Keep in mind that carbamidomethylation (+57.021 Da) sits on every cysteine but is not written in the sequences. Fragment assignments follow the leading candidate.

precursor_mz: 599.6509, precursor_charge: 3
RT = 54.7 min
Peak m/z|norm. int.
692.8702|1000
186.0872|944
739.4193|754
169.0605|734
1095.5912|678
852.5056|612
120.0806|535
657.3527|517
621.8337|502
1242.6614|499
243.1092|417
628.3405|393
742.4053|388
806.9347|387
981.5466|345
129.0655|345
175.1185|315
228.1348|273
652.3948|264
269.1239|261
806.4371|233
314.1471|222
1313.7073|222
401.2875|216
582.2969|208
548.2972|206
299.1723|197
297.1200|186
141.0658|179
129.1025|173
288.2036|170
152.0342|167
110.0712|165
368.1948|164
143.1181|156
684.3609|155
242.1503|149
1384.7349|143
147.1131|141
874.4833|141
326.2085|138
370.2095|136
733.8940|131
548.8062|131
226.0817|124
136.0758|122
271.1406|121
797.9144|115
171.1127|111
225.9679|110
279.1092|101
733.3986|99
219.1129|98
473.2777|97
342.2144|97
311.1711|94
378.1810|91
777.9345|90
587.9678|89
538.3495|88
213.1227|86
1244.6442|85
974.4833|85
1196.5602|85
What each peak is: 175.1185 is y1, 288.2036 is y2, 401.2875 is y3, 538.3495 is y4, 652.3948 is y5, 739.4193 is y6, 852.5056 is y7, 981.5466 is y8, 1095.5912 is y9, 548.2972 is y9^2+, 1242.6614 is y10, 621.8337 is y10^2+, 1313.7073 is y11, 657.3527 is y11^2+, 1384.7349 is y12, 692.8702 is y12^2+, 742.4053 is y13^2+, 806.4371 is y15^2+, 186.0872 is b2, 243.1092 is b3, 314.1471 is b4, 684.3609 is y12-NH3^2+, 733.3986 is y13-H2O^2+, 733.8940 is y13-NH3^2+, 797.9144 is y15-NH3^2+, 169.0605 is b2-NH3, 226.0817 is b3-NH3, 297.1200 is b4-NH3, 129.0655 is internal GA, 143.1181 is internal AV-CO, 171.1127 is internal AV, 219.1129 is internal AF, 228.1348 is internal GAV, 242.1503 is internal AVA, 299.1723 is internal GAVA, 110.0712 is immonium H, 120.0806 is immonium F, 806.9347 is y15^2+ isotope
Top candidate: GQGAVAAFNELSNHLLR [99%]
Modifications: none
Elemental formula: C78H125N25O24
Intensity explained: 78%
Neutral mass: 1795.931 Da
Residues whose order the peaks leave open: G1-Q2

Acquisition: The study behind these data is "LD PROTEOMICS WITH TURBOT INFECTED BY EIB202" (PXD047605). The origin of the sample is Scophthalmus maximus. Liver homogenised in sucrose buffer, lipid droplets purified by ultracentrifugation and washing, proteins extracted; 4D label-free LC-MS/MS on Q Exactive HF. The sample: material: liver lipid droplets; time: 48 hours post-injection; treatment: PBS injection (control). Digestion of the proteins employed trypsin. Spectra from Q Exactive HF, fragmentation method HCD.